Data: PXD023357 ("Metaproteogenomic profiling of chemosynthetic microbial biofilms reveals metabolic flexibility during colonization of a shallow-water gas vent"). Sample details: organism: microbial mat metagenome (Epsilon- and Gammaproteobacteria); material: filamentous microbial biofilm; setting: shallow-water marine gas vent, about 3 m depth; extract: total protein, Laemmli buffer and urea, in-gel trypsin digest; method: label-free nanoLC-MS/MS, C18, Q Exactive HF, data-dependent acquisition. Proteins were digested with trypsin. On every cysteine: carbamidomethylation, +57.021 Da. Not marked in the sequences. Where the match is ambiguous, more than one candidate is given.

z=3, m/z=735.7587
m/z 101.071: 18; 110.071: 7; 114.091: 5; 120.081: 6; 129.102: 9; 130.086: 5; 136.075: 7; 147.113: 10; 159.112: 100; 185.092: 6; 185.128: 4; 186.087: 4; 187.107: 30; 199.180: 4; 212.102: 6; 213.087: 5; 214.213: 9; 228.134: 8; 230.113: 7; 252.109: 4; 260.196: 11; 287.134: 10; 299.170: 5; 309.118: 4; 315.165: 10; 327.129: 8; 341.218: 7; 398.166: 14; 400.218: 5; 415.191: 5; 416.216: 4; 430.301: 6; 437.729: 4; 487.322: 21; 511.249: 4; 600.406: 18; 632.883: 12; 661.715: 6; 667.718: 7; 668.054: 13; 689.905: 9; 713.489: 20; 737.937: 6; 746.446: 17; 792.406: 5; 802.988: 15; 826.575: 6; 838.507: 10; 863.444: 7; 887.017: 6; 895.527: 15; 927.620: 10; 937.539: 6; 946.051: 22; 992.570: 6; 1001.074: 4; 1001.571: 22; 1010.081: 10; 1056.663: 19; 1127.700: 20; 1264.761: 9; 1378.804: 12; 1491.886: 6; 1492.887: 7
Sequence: SVQTNAIINHAETIILGGLIK
Confidence: high
Could also be: none
Molecular formula: C98H169N27O30
Mass error: +0.6 ppm
Backbone bonds with an ion: 18 of 20
Measured neutral mass: 2204.254 Da
Residues whose order the peaks leave open: S1-V2, G18-L19
What each peak is: [(159.11, "a2"), (187.11, "b2"), (946.05, "y18++"), (1001.57, "y19-NH3++"), (487.32, "y5"), (1127.70, "y11"), (713.49, "y7"), (1056.66, "y10"), (600.41, "y6"), (101.07, "imm(Q)"), (746.45, "y14++"), (895.53, "y17++"), (802.99, "y15++"), (632.88, "y12++"), (1378.80, "y13"), (260.20, "y2"), (927.62, "y9"), (838.51, "y16++"), (287.13, "internal TNA"), (1010.08, "y19++"), (147.11, "y1"), (315.17, "b3"), (689.91, "y13++"), (1264.76, "y12"), (129.10, "y1-H2O"), (228.13, "internal VQ"), (230.11, "internal QT"), (1492.89, "y14 13C"), (341.22, "internal IIN"), (110.07, "imm(H)"), (826.58, "y8"), (937.54, "y18-NH3++"), (1491.89, "y14"), (212.10, "internal QT-H2O"), (430.30, "y4"), (887.02, "y17-NH3++"), (737.94, "y14-NH3++"), (400.22, "internal TNAI"), (299.17, "internal NAI"), (130.09, "y1-NH3"), (415.19, "internal QTNA"), (252.11, "internal NH"), (1001.07, "y19-H2O++"), (185.13, "internal AI"), (186.09, "internal NA"), (416.22, "b4")]